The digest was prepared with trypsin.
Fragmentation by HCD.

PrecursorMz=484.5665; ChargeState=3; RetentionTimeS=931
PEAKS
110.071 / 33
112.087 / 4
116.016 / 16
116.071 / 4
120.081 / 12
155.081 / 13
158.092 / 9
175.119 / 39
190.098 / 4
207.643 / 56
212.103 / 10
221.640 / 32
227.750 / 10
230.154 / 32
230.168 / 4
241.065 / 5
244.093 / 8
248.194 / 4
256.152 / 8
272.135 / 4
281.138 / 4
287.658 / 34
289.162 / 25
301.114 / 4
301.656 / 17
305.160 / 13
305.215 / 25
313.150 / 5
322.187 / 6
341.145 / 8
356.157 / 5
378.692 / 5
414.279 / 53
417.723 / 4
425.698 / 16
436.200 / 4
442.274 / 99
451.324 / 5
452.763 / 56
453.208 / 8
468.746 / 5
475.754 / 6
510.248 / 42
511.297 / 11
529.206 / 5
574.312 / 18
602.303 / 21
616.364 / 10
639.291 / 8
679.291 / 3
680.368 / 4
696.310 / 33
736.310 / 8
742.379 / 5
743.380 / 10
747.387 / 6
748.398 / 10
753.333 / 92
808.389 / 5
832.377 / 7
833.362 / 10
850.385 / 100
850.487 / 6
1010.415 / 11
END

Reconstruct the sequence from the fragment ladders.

The neutral mass is 1450.678 Da for the 3+ precursor at m/z 484.5665.

Here is the y series, read from the C-terminus and starting from water plus a proton (19.018):
y1 175.119: +156.101 = R
y2 322.187: +147.068 = F
y4 510.248: +188.061 = a mass that would fit G + M, or S + T
y5 639.291: +129.043 = E
y6 696.310: +57.019 = G
y7 753.333: +57.023 = G
y8 850.385: +97.052 = P
y9 1010.415: +160.030 = C(+57.02)
Whole peptide (MH+) minus the last y ion: 441.27 = H with the terminal +304.21

Stepping through the b ions from the N-terminus, beginning from a proton (1.007):
b1 442.274: +441.267 = H with the terminal +304.21
b2 602.303: +160.029 = C(+57.02)

So far the sequence reads (tmtpro)-HC(cam)PGGE(188.061 Da)FR, with masses in place of the unread parts.

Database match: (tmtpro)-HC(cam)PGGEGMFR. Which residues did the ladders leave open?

188.061: GM, 188.062 by calculation
Peptide mass: 1450.677 Da (calculated).

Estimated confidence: near certain, 99%
Labelled peaks:
* 850.385 = y8
* 442.274 = b1
* 753.333 = y7
* 414.279 = a1
* 510.248 = y4
* 175.119 = y1
* 696.310 = y6
* 110.071 = imm H
* 221.640 = b1^2
* 305.215 = tag ion
* 602.303 = b2
* 574.312 = a2
* 301.656 = b2^2
* 425.698 = y8^2
* 305.160 = y2-17
* 155.081 = int(PG)
* 120.081 = imm F
* 1010.415 = y9
* 212.103 = int(PGG)
* 833.362 = y8-17
* 158.092 = y1-17
* 736.310 = y7-17
* 244.093 = int(GGE)
* 639.291 = y5
* 341.145 = int(PGGE)
* 832.377 = y8-18
* 322.187 = y2
* 378.692 = b4^2
* 529.206 = int(PGGEGM)
* 112.087 = imm R-17
* 436.200 = y3-17
* 301.114 = int(GGEG)
* 679.291 = y6-17